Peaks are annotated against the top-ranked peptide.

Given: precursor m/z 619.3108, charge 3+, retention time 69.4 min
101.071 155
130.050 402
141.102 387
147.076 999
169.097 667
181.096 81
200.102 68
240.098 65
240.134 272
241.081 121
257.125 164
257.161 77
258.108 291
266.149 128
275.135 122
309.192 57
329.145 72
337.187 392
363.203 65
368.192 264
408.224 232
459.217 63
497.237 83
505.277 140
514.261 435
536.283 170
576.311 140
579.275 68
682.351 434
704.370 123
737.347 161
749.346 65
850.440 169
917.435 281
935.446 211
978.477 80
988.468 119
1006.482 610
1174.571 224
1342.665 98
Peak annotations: [(147.076, "y1"), (169.097, "b2"), (1006.482, "b11"), (514.261, "y5"), (682.351, "y7"), (130.050, "y1-NH3"), (337.187, "internal APAP"), (141.102, "a2"), (258.108, "y2-NH3"), (917.435, "b10-H2O"), (240.134, "internal APA"), (368.192, "internal PAAQ"), (408.224, "internal PAPAA"), (1174.571, "b13"), (935.446, "b10"), (536.283, "internal PAPAAQ"), (850.440, "y9"), (257.125, "y2-H2O"), (737.347, "b8"), (101.071, "Q immonium"), (505.277, "internal PAPAPA"), (266.149, "b3"), (275.135, "y2"), (988.468, "b11-H2O"), (1342.665, "b15"), (497.237, "y5-NH3"), (329.145, "y3-NH3"), (579.275, "internal PPPATD"), (200.102, "internal AQ"), (363.203, "b4")]
Peptide call: APPPATDSPTAPAPAPAAQQ (almost certain, 99%)
PTMs: none
Formula: C81H126N22O28
Precursor error: -0.3 ppm
Cleavages seen: 10 of 19
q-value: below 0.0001
Observed mass: 1854.911 Da
Stretches of unproven order: A1-P2, A5-S8, P9-T10, P12-A13, P14-A15, P16-A18

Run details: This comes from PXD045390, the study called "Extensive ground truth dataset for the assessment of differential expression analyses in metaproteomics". Enzyme used for proteolysis: trypsin. Spectra were recorded on Orbitrap Exploris 480 using HCD fragmentation.